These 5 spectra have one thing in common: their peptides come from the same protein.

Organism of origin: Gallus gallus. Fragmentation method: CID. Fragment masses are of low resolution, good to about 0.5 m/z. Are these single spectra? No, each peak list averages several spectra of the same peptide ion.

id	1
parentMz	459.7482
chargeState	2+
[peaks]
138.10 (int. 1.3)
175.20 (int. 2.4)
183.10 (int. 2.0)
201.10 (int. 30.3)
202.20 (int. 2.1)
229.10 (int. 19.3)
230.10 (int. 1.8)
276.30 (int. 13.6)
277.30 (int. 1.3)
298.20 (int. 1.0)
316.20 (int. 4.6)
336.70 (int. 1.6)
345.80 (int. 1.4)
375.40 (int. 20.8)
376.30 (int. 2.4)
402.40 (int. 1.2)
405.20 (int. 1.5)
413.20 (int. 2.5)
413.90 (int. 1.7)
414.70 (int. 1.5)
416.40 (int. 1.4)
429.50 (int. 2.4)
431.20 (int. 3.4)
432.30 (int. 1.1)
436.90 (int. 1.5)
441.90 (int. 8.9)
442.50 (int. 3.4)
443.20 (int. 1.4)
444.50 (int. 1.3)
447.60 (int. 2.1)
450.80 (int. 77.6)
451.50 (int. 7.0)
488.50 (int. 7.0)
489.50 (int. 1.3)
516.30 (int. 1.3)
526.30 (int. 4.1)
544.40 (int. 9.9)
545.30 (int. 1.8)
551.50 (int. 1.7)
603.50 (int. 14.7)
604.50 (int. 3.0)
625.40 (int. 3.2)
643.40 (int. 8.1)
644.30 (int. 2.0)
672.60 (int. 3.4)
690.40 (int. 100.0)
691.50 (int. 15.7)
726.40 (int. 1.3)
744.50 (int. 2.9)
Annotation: 175.20 = y1; 201.10 = a2; 229.10 = b2; 276.30 = y2; 316.20 = b3; 375.40 = y3; 376.30 = y3 iso1; 413.20 = b4-18; 431.20 = b4; 432.30 = b4 iso1; 450.80 = precursor-18^2; 488.50 = y4; 489.50 = y4 iso1; 526.30 = b5-18; 544.40 = b5; 545.30 = b5 iso1; 603.50 = y5; 604.50 = y5 iso1; 625.40 = b6-18; 643.40 = b6; 644.30 = b6 iso1; 672.60 = y6-18; 690.40 = y6; 691.50 = y6 iso1; 744.50 = b7
Proposed sequence: DLSDLVTR 99%

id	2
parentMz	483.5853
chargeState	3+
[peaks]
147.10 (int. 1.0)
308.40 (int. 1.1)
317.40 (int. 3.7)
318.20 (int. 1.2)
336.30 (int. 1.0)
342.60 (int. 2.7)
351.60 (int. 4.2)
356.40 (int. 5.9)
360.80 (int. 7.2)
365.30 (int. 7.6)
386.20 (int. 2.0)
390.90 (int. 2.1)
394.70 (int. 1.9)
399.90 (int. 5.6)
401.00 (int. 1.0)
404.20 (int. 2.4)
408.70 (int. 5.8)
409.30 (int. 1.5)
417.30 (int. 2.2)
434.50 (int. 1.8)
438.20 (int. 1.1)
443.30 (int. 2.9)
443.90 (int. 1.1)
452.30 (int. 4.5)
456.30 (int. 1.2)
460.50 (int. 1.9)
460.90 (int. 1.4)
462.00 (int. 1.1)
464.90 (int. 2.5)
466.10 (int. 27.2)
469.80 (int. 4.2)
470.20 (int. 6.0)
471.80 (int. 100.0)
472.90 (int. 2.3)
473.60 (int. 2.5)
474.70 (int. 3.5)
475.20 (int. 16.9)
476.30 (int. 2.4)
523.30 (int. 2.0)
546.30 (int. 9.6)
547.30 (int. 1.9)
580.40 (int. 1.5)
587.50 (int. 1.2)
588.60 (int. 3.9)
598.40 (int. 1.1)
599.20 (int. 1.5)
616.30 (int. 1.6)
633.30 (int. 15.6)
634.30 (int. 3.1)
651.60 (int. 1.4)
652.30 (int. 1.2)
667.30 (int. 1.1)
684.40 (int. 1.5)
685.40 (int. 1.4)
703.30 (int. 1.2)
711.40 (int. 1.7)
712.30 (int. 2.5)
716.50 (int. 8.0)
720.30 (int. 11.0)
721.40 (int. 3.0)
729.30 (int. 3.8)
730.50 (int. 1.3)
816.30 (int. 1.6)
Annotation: 360.80 = y7^2; 365.30 = b6^2; 386.20 = y3-18; 404.20 = y3; 417.30 = y8^2; 452.30 = b8^2; 470.20 = b4-17; 475.20 = y4; 476.30 = y4 iso1; 546.30 = y5; 547.30 = y5 iso1; 633.30 = y6; 634.30 = y6 iso1; 712.30 = b6-17; 720.30 = y7; 721.40 = y7 iso1; 729.30 = b6
Proposed sequence: QKVMELSSAAQEK 99%

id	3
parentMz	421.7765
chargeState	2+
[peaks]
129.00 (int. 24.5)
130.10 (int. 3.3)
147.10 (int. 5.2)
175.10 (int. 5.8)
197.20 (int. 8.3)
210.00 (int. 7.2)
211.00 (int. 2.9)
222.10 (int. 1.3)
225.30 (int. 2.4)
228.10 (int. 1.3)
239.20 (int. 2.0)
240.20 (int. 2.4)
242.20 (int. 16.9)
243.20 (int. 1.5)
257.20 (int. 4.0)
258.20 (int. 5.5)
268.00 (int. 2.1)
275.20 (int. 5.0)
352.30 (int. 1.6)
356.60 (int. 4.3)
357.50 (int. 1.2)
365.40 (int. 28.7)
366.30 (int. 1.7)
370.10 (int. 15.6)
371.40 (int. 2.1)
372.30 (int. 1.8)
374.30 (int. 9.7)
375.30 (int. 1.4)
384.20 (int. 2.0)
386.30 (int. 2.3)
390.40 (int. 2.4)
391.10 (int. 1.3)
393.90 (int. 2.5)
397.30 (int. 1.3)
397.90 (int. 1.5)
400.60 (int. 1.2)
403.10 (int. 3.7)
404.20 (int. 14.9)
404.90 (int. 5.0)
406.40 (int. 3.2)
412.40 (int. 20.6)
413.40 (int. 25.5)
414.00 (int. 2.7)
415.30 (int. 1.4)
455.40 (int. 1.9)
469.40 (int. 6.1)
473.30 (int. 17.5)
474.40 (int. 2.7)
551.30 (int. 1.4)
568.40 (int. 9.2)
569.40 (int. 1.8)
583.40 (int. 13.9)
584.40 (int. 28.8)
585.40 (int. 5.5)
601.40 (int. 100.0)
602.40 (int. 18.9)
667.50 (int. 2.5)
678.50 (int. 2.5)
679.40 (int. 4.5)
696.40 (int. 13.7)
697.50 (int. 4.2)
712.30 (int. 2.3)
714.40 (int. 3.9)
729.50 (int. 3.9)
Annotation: 147.10 = y1; 225.30 = b2-17; 242.20 = b2; 257.20 = y2-18; 258.20 = y2-17; 275.20 = y2; 365.40 = y6^2; 374.30 = y3; 375.30 = y3 iso1; 469.40 = b4; 473.30 = y4; 474.40 = y4 iso1; 568.40 = b5; 569.40 = b5 iso1; 583.40 = y5-18; 584.40 = y5-17; 585.40 = y5-17 iso1; 601.40 = y5; 602.40 = y5 iso1; 678.50 = b6-18; 679.40 = b6-17; 696.40 = b6; 697.50 = b6 iso1; 729.50 = y6
Proposed sequence: LKQVVQK 99%

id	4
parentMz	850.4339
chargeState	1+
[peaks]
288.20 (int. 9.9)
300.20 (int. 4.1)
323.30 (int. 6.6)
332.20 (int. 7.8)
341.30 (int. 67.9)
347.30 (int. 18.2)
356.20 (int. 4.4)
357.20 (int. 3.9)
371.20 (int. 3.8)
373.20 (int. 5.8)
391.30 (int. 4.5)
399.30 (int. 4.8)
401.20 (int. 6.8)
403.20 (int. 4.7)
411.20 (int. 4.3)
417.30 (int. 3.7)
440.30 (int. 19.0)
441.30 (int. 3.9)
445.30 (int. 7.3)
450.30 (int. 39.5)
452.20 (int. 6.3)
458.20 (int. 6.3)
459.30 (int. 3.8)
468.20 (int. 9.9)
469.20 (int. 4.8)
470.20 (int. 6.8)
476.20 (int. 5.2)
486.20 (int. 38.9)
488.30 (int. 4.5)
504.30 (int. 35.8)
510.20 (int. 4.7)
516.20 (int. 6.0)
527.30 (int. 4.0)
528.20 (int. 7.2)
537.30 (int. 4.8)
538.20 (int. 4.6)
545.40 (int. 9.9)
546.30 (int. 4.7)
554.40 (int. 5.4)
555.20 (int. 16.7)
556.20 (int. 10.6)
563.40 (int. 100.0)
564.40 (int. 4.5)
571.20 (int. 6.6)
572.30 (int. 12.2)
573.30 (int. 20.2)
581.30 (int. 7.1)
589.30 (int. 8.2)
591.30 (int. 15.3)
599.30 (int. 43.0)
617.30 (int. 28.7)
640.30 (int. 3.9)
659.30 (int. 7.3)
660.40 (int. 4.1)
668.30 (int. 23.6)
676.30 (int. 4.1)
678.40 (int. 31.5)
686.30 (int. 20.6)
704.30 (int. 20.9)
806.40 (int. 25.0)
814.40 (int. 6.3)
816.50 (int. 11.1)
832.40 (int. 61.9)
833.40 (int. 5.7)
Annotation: 288.20 = b3; 347.30 = y3; 450.30 = y4; 486.20 = b5-18; 504.30 = b5; 545.40 = y5-18; 546.30 = y5-18 iso1; 563.40 = y5; 564.40 = y5 iso1; 589.30 = a6; 599.30 = b6-18; 617.30 = b6; 678.40 = y6; 686.30 = b7-18; 704.30 = b7; 832.40 = precursor-18
Proposed sequence: TADICLSK 99%

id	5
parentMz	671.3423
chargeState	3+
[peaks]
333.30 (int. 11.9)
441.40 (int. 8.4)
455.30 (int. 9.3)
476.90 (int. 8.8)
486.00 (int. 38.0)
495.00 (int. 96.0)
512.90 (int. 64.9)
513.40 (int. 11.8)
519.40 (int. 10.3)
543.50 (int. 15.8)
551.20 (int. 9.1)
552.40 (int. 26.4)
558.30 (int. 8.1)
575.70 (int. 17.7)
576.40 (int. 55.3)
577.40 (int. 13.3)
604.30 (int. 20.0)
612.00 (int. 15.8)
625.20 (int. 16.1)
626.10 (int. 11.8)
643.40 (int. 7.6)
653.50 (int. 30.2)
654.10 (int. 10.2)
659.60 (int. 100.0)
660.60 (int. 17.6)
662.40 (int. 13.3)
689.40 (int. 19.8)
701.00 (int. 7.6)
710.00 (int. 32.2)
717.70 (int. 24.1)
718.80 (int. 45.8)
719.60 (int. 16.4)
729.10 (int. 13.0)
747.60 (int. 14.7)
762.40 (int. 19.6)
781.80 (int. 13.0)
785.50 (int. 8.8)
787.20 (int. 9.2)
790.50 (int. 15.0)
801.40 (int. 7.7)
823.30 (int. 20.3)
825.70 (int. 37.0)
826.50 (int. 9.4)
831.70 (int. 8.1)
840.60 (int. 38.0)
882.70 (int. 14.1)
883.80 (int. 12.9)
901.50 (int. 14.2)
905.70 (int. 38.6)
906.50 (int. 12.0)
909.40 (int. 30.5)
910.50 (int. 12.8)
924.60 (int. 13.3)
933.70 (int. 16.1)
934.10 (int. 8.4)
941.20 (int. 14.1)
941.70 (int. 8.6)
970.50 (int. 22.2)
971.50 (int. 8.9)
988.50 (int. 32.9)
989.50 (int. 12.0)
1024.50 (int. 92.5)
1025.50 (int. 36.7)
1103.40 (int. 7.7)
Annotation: 333.30 = y3; 455.30 = b7^2; 495.00 = y9^2; 512.90 = b8^2; 519.40 = y4; 552.40 = y10^2 or b9-18^2; 558.30 = y5-18; 576.40 = y5; 577.40 = y5 iso1; 612.00 = b10^2; 653.50 = b11-18^2; 662.40 = b11^2; 689.40 = y6; 710.00 = b12-18^2; 718.80 = b12^2; 747.60 = b13^2; 762.40 = b6; 790.50 = y7; 840.60 = b14^2; 909.40 = b7; 910.50 = b7 iso1; 924.60 = b16-18^2; 933.70 = b16^2; 988.50 = y9; 989.50 = y9 iso1; 1024.50 = b8; 1025.50 = b8 iso1
Proposed sequence: ALREEYFDPTTLGWSVK 99%

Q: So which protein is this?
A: Apolipoprotein B (APOB, P11682).

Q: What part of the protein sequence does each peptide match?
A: TADICLSK (24-31), LKQVVQK (96-102), ALREEYFDPTTLGWSVK (180-196), DLSDLVTR (225-232), QKVMELSSAAQEK (261-273).

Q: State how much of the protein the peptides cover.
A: The protein has 433 residues and they cover 53 of them (12%).